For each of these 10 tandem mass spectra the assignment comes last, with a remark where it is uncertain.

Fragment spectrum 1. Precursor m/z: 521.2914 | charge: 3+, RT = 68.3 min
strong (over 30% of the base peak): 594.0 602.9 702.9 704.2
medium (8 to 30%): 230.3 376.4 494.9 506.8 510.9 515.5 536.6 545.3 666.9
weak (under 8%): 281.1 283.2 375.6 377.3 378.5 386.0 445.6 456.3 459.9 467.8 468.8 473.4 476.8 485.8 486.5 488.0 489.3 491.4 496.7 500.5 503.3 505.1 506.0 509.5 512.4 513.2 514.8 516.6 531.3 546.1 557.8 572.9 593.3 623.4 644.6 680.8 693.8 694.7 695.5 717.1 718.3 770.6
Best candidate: [+229.1629]-STILYAGNDK[+229.1629] and a sodium ion in place of a proton (+21.982 Da), position not fixed by the fragments 40% or something unlisted 60%
Annotated peaks: 376.4 = y1, 377.3 = y1 13C, 503.3 = a3, 515.5 = p-H2O^3, 594.0 = b9^2, 623.4 = y9^2, 644.6 = b4

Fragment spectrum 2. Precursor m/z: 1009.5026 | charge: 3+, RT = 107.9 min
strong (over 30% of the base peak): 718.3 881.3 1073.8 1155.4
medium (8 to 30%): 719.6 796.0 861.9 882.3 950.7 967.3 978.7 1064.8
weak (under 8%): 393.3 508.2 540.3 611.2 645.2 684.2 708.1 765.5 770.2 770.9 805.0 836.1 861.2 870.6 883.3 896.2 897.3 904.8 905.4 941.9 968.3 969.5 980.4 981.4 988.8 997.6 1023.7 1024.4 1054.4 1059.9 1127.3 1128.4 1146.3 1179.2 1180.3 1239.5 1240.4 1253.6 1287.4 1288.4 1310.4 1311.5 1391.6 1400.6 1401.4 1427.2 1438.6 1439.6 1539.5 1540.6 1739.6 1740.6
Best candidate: [+229.1629]-YFAGN[+0.9840]LASGGAAGATSLC[+57.0215]FVYPLDFAR 90%
Annotated peaks: 508.2 = y4, 540.3 = b2, 611.2 = b3, 718.3 = y6, 719.6 = b14^2, 770.2 = b15^2, 861.9 = b17-NH3^2 or b17-H2O^2, 881.3 = y7, 882.3 = y7 13C, 950.7 = b18^2, 967.3 = b7, 968.3 = b7 13C, 978.7 = y19-NH3^2, 980.4 = y8, 981.4 = y8 13C, 1054.4 = b8, 1064.8 = b20-H2O^2 or b20-NH3^2, 1073.8 = b20^2, 1127.3 = y9, 1155.4 = b21^2, 1239.5 = b11, 1287.4 = y10, 1288.4 = y10 13C, 1310.4 = b12, 1311.5 = b12 13C, 1400.6 = y11, 1401.4 = y11 13C, 1438.6 = b14, 1439.6 = b14 13C, 1539.5 = b15, 1540.6 = b15 13C, 1739.6 = b17, 1740.6 = b17 13C

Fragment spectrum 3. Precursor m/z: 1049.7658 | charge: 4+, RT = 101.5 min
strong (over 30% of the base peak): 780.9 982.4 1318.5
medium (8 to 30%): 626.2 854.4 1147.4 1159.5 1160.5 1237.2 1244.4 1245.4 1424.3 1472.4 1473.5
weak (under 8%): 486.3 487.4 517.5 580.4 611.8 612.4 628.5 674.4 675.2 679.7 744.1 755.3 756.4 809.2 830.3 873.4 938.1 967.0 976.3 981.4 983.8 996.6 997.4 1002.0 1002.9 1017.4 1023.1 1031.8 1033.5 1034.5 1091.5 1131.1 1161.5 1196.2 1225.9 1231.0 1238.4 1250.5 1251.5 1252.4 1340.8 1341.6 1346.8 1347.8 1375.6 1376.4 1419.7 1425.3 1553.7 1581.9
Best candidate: [+229.1629]-REIELYGC[+57.0215]PPDFPEEEEEEEESSAK[+229.1629]PGDIVVR via the M+3 peak 99%
Annotated peaks: 486.3 = y4, 626.2 = b8^2, 628.5 = b3, 755.3 = y7, 780.9 = b11^2, 854.4 = b12^2, 1002.0 = y16^2, 1033.5 = b6, 1131.1 = y18^2, 1160.5 = b17^2, 1244.4 = y20^2, 1250.5 = b8, 1472.4 = y24^2

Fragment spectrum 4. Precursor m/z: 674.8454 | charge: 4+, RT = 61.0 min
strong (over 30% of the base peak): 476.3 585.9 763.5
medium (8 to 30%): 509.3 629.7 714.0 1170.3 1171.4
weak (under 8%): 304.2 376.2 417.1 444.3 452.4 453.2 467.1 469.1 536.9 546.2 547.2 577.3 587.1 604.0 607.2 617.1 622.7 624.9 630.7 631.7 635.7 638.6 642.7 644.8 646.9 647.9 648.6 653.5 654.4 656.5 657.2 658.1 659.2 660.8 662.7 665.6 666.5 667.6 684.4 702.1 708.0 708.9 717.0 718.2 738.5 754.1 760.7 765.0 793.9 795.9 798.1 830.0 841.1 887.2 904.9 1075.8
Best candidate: [+229.1629]-RGNAGDC[+57.0215]LANPAVPWGQGVEIER via the M+1 peak 90%
Annotated peaks: 444.3 = y8^2, 546.2 = y4, 547.2 = y4 13C, 585.9 = y10^2, 629.7 = b10^2, 657.2 = a5, 702.1 = y6, 714.0 = b12^2, 763.5 = b13^2, 904.9 = b15^2, 1170.3 = y10, 1171.4 = y10 13C

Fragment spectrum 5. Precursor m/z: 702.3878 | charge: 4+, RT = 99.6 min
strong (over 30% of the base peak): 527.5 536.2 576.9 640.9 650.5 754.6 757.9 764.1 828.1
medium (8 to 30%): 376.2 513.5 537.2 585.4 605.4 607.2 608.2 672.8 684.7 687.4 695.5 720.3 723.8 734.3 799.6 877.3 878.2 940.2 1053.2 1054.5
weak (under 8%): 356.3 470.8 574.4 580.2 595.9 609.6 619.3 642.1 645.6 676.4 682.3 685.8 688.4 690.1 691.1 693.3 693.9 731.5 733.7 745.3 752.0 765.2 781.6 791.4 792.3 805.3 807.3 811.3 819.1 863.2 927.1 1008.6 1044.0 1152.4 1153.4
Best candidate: [+229.1629]-NFYGGN[+0.9840]GIVGAQVPLGAGIALAC[+57.0215]K[+229.1629] 80% or [+229.1629]-N[+0.9840]FYGGNGIVGAQVPLGAGIALAC[+57.0215]K[+229.1629] 10%
Annotated peaks for the first candidate: 376.2 = y1, 536.2 = y2, 537.2 = y2 13C, 576.9 = b9^2, 605.4 = b10^2, 607.2 = y3, 608.2 = y3 13C, 640.9 = b11^2, 650.5 = y11^2, 693.3 = b4-H2O, 720.3 = y4, 745.3 = b13-H2O^2, 754.6 = b13^2, 764.1 = y13^2, 791.4 = y5, 799.6 = y14^2, 828.1 = y15^2, 877.3 = y16^2, 940.2 = b7, 1044.0 = b20^2, 1152.4 = b9, 1153.4 = b9 13C

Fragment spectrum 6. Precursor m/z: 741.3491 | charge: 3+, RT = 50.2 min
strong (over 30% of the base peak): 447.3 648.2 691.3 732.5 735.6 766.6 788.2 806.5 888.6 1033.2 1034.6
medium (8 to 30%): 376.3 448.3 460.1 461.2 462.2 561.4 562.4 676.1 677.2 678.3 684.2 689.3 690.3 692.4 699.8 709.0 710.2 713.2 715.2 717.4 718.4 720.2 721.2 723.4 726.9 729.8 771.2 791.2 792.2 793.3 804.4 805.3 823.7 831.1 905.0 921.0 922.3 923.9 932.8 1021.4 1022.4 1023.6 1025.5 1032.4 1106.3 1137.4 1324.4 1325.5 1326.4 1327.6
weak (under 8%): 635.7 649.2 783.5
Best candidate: [+229.1629]-ESSDSTNTTIEDEDAK[+229.1629] plus a sodium ion in place of a proton (+21.982 Da), site not determined 90%
Annotated peaks: 376.3 = y1, 447.3 = y2, 448.3 = y2 13C, 648.2 = b4, 649.2 = b4 13C, 691.3 = y4, 692.4 = y4 13C, 699.8 = b11-H2O^2, 709.0 = b11^2, 766.6 = b12^2, 788.2 = y12^2, 806.5 = y5, 831.1 = b13^2, 888.6 = b14^2, 932.8 = y15^2

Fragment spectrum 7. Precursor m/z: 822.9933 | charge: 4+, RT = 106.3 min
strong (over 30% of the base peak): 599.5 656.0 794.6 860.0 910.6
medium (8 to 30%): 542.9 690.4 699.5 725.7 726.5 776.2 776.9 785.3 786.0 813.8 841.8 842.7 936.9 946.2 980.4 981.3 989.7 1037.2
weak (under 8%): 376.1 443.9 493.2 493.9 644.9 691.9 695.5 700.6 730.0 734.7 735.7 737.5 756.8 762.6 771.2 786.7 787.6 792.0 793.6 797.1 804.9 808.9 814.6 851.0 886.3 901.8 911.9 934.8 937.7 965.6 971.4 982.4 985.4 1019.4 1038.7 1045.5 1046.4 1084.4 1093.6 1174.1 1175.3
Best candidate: [+229.1629]-LNTSIQVVLLSATMPTDVLEVTK[+229.1629]K[+229.1629] via the M+1 peak 99%
Annotated peaks: 542.9 = b8^2, 599.5 = b9^2, 656.0 = b10^2, 699.5 = b11^2, 785.3 = b13^2, 794.6 = y10^2, 860.0 = y11^2, 910.6 = y12^2, 946.2 = y13^2, 989.7 = y14^2, 1037.2 = y15-H2O^2, 1046.4 = y15^2, 1093.6 = y16-H2O^2

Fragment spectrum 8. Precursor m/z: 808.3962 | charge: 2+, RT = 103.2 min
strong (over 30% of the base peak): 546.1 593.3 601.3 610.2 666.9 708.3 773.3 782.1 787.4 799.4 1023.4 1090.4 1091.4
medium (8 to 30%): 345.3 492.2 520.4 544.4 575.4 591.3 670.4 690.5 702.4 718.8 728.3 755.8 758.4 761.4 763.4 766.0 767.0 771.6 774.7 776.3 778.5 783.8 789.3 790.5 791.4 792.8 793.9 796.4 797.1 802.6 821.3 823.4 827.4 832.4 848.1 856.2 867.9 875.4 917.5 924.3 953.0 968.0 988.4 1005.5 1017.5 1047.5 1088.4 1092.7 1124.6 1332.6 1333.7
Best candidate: [+229.1629]-DFTPVC[+47.9847]TTELGR 35% or something unlisted 65%
Annotated peaks: 345.3 = y3 or b1, 492.2 = b2, 575.4 = y5 or b3-H2O, 593.3 = b3, 690.5 = b4, 761.4 = a5, 789.3 = b5, 799.4 = p-H2O^2, 827.4 = y7, 1023.4 = y9, 1124.6 = y10

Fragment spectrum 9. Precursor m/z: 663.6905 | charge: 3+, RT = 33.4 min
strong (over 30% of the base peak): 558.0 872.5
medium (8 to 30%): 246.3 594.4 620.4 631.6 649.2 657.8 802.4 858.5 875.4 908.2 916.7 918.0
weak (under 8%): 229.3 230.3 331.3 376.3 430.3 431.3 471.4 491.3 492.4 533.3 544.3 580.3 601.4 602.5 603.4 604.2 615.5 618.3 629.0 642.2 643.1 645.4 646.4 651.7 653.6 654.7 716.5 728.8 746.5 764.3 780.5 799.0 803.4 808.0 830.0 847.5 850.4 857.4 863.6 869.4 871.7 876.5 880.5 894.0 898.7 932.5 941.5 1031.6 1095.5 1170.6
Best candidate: [+229.1629]-TVQTSEGVRPTAASEAR 99%
Annotated peaks: 246.3 = y2, 558.0 = y11^2, 594.4 = b9^2, 657.8 = p-H2O^3, 728.8 = b12^2, 764.3 = b13^2, 780.5 = y15^2, 799.0 = b14-H2O^2, 802.4 = y8, 803.4 = y8 13C, 808.0 = b14^2, 830.0 = y16^2, 857.4 = b6-H2O, 858.5 = b6-NH3, 863.6 = b15-H2O^2, 872.5 = b15^2, 875.4 = b6, 876.5 = b6 13C, 908.2 = b16^2, 932.5 = b7, 941.5 = y9-NH3

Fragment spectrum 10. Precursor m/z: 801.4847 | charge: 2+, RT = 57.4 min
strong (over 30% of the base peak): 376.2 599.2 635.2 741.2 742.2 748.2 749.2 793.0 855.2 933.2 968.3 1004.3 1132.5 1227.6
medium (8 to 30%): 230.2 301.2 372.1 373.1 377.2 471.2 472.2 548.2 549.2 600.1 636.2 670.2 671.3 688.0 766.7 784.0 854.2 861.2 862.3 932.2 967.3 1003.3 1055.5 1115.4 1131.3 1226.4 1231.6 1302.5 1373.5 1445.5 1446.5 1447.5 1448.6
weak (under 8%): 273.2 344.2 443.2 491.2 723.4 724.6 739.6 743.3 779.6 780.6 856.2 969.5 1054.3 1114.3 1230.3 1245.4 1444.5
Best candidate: [+229.1629]-AAVQAAILSGDK[+229.1629] 99%
Annotated peaks: 273.2 = a1, 301.2 = b1, 344.2 = a2, 372.1 = b2, 373.1 = b2 13C, 376.2 = y1, 377.2 = y1 13C, 443.2 = a3, 471.2 = b3, 491.2 = y2, 548.2 = y3, 599.2 = b4, 635.2 = y4, 670.2 = b5, 723.4 = b6-H2O, 741.2 = b6, 748.2 = y5, 854.2 = b7, 861.2 = y6, 1054.3 = b9, 1226.4 = b11

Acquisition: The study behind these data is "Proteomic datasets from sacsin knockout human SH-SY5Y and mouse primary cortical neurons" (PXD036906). The sample was sourced from Mus musculus. Protease used: trypsin. Ions fragmented via CID. Fragment m/z values are accurate only to about 0.5.